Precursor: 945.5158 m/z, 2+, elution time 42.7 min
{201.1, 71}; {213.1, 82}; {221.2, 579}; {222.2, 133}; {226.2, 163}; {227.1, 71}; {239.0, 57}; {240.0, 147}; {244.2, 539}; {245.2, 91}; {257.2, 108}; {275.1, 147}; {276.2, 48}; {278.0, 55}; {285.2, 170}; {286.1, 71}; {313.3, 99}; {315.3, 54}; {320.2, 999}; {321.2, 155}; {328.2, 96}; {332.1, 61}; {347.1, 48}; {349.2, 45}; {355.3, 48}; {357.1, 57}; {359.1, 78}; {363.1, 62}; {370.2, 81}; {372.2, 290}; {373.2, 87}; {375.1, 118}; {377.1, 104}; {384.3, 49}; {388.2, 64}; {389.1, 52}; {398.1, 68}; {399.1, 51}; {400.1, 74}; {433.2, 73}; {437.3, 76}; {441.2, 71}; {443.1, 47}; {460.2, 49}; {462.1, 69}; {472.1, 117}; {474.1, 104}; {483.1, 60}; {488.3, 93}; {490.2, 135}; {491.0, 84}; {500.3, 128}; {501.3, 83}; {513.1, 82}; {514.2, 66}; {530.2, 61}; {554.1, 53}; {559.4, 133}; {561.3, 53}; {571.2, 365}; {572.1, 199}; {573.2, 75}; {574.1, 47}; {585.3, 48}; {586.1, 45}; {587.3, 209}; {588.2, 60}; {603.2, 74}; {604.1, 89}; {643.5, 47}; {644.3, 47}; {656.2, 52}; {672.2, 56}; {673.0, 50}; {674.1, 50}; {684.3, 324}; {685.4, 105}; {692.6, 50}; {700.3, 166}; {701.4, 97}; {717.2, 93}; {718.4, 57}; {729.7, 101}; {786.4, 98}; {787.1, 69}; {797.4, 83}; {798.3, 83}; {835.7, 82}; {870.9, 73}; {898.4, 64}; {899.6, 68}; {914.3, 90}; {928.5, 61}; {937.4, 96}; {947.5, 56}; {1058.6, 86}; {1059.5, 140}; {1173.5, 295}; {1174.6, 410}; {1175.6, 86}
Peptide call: GYVLGNIDC[Carbamidomethyl]TIIAQKPK [99%]
Formula: C84H140N22O25S
Calculated monoisotopic mass: 1889.0081 Da
Mass error: +4.7 ppm
Intensity explained: 42%
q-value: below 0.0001
Protein's organism: Bacillus subtilis
Neutral mass: 1889.017 Da
Order not fixed by the main ion series: G1-Y2, P16-K17
Annotation:
221.2	b2
244.2	y2
320.2	b3
355.3	y3-NH3
372.2	y3
373.2	y3 M+1
433.2	b4
490.2	b5
500.3	y4
571.2	y5
587.3	b6-NH3 or y10^2+
604.1	b6
684.3	y6
685.4	y6 M+1
700.3	b7-NH3
701.4	b7-NH3 M+1
717.2	b7
797.4	y7
898.4	y8
1058.6	y9
1173.5	y10

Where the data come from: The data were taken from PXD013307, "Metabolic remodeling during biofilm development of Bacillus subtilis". Taxonomy: Bacillus subtilis subsp. subtilis NCIB 3610 = ATCC 6051 = DSM 10. The peptides come from proteins digested with trypsin. Frag. method: HCD. MS2 resolution: low (0.5 m/z tolerance).